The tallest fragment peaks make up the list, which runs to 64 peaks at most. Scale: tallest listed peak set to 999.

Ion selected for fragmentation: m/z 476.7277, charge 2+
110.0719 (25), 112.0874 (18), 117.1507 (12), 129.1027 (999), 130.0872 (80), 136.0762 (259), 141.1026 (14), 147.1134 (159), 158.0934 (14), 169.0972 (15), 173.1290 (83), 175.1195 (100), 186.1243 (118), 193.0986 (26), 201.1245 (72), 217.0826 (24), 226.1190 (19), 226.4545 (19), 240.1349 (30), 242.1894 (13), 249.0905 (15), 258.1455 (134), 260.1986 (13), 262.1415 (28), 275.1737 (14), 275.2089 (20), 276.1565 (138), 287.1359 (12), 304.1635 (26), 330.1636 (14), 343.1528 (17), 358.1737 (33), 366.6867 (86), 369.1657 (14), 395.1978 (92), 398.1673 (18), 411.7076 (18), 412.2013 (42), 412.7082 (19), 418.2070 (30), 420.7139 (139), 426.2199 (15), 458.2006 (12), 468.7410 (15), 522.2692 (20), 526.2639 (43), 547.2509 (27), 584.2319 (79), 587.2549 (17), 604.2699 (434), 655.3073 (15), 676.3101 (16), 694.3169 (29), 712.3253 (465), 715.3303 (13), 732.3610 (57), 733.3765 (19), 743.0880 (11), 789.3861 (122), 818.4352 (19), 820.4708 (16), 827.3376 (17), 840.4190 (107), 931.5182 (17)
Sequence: YGKGENER
Est. probability: 99%
Modifications: none; Calculated monoisotopic mass: 951.4410 Da; Precursor mass error: -0.2 ppm; Explained intensity: 29%; Cleavages seen: 7 of 7; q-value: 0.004; Cleavage: one end was not made by the enzyme; Order not fixed by the main ion series: none
Fragment assignments: {"y(1)": 175.1195, "y(2)": 304.1635, "y(3)": 418.2070, "y(4)": 547.2509, "y(5)": 604.2699, "y(6)": 732.3610, "y(6)++": 366.6867, "y(7)": 789.3861, "y(7)++": 395.1978, "y(1)-NH3": 158.0934, "y(2)-NH3": 287.1359, "y(6)-NH3": 715.3303, "y(6)-NH3++": 358.1737, "a(2)": 193.0986, "immonium R-NH3": 112.0874, "immonium Y": 136.0762}

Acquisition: Digestion enzyme: trypsin. The fragments were produced by HCD.